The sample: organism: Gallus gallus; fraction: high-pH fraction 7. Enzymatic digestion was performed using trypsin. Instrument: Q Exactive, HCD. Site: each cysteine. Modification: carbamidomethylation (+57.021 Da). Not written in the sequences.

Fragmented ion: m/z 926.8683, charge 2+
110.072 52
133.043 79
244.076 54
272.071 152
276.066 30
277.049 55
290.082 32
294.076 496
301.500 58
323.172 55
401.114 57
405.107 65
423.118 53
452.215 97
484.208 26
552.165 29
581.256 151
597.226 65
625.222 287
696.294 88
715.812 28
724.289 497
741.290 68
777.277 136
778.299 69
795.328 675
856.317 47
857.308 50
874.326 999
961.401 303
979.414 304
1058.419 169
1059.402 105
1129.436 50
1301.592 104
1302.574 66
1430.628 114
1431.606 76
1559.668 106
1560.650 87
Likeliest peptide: DNEEHVAPSPPQEECD (0.99)
Formula: C74H109N21O33S
Mass error: +0.2 ppm
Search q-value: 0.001
Measured neutral mass: 1851.722 Da
Peptide ends: one end was not made by the enzyme
Residues whose order the peaks leave open: D1-H5, P8-S9, P11-Q12, C15-D16
Fragment assignments:
110.072  immonium H
133.043  immonium C(cam)
272.071  int(EC-H2O)
276.066  y2-H2O
290.082  int(EC)
294.076  y2
323.172  int(PPQ)
405.107  y3-H2O
423.118  y3
452.215  int(PPQE)
484.208  int(PQEE)
552.165  y4
581.256  int(PPQEE)
597.226  a5
625.222  b5
696.294  a6
715.812  b13 2+
724.289  b6
741.290  int(PPQEEC)
777.277  y6
778.299  b7-NH3
795.328  b7
856.317  y7-H2O
857.308  y7-NH3
874.326  y7
961.401  b9-H2O
979.414  b9
1058.419  y9
1129.436  y10
1301.592  b12
1430.628  b13
1559.668  b14